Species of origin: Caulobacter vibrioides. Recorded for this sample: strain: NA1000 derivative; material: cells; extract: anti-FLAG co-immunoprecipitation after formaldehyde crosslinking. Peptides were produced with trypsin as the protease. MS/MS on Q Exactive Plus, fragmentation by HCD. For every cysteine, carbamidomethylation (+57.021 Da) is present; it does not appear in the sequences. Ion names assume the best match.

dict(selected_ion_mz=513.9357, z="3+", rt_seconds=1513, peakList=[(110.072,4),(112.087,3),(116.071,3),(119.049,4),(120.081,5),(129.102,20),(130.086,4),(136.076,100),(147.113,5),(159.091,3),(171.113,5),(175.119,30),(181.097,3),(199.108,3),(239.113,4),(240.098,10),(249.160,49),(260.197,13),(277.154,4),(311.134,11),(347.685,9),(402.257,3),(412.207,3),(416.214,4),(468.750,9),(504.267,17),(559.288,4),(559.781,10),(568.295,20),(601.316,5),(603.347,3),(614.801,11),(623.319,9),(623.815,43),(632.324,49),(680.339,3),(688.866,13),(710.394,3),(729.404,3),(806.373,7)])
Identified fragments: 175.119 (y1 +R); 402.257 (y3 +AR); 347.685 (y5 2+ +YE); 412.207 (y6 2+ +E); 468.750 (y7 2+ +I); 504.267 (y8 2+ +A); 568.295 (y9 2+ +Q); 632.324 (y10 2+ +Q); 688.866 (y11 2+ +I); 277.154 (b2 +YI); 806.373 (y6-NH3); 559.288 (y9-H2O 2+); 559.781 (y9-NH3 2+); 623.319 (y10-H2O 2+); 623.815 (y10-NH3 2+); 249.160 (a2); 112.087 (immonium R-NH3); 136.076 (immonium Y)
Hits:
1. YIQQAIEYEARR (0.99)
PTMs: none
Formula: C68H106N20O21
Calculated mass: 1538.7841 Da
Precursor error: +0.7 ppm
Backbone bonds with an ion: 9 of 11
Taxon: Caulobacter vibrioides
Precursor neutral mass: 1538.785 Da